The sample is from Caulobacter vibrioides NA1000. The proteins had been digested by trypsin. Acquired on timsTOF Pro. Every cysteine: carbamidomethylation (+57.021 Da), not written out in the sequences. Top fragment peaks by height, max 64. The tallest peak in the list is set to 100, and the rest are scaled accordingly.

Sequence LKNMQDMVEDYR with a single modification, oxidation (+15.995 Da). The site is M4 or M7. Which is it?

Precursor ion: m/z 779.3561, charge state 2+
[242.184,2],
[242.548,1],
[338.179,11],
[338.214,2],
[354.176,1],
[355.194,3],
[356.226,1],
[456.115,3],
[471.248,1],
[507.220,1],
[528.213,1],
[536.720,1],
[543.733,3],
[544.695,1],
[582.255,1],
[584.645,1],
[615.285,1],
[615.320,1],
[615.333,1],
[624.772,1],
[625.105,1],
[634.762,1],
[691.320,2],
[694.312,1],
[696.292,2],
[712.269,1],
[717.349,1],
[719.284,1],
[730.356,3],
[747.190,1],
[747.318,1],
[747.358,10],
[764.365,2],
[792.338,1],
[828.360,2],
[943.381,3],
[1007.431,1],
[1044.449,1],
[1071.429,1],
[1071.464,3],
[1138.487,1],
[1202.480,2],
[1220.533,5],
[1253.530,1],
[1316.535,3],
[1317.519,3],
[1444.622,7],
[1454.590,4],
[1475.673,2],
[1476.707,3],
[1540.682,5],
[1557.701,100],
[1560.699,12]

Modified at M7: LKNMQDM[+15.9949]VEDYR. Agreement with b6 at 730.356, y6 at 828.360 and y7 at 943.381 is found for M7 but not for M4.

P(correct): 0.99
Annotated peaks:
* 1557.701 = p
* 338.179 = y2
* 747.358 = p-CH4SO++
* 1444.622 = y11
* 1220.533 = b10
* 730.356 = b6
* 1316.535 = y10
* 943.381 = y7
* 828.360 = y6
* 1202.480 = y9
* 242.184 = b2
* 338.214 = b3-H2O
* 582.255 = y4
* 1071.429 = y8
* 356.226 = b3
* 1138.487 = y9-CH4SO
* 615.333 = b5